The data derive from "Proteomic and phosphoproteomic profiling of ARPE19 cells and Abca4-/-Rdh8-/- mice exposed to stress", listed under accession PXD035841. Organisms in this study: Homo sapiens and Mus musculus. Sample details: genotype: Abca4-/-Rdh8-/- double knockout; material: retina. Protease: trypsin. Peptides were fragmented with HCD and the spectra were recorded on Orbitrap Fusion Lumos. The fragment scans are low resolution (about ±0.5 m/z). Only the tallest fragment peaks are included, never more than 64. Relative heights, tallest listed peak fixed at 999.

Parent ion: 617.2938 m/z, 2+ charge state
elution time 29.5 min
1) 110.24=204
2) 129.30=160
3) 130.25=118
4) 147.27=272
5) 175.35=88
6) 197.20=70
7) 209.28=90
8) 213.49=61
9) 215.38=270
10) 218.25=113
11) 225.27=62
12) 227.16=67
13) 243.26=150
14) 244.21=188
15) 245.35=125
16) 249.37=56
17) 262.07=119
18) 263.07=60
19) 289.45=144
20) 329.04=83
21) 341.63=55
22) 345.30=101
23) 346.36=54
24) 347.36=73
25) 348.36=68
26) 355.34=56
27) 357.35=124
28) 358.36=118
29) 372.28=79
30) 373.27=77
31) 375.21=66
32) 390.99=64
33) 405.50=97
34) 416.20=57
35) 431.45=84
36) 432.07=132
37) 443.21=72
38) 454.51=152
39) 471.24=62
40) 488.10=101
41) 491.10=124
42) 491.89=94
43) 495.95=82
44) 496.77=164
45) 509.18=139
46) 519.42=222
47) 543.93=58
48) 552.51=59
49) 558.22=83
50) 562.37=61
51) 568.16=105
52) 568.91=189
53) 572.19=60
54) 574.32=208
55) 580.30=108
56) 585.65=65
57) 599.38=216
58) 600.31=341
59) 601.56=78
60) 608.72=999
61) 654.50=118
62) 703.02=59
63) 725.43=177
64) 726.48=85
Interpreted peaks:
m/z 147.27: y1+
m/z 218.25: y2+
m/z 289.45: y3+
m/z 654.50: y6+
m/z 725.43: y7+
m/z 432.07: y8++
m/z 243.26: b2+
m/z 372.28: b3+
m/z 580.30: b5+
m/z 129.30: y1-H2O+
m/z 225.27: b2-H2O+
m/z 562.37: b5-H2O+
m/z 215.38: a2+
m/z 509.18: b4+ or b9++
m/z 608.72: precursor-H2O++
m/z 110.24: immonium H
m/z 726.48: y7+ isotope
Proposed sequence: EIEHAYSDAAK
Confidence: firm, 99%
PTMs: none | Calculated mass: 1232.5673 Da | Mass error: +4.6 ppm | Matched intensity: 40% | Protein: Chloride intracellular channel protein 6 (Clic6, Q8BHB9) | Position in protein: 583-593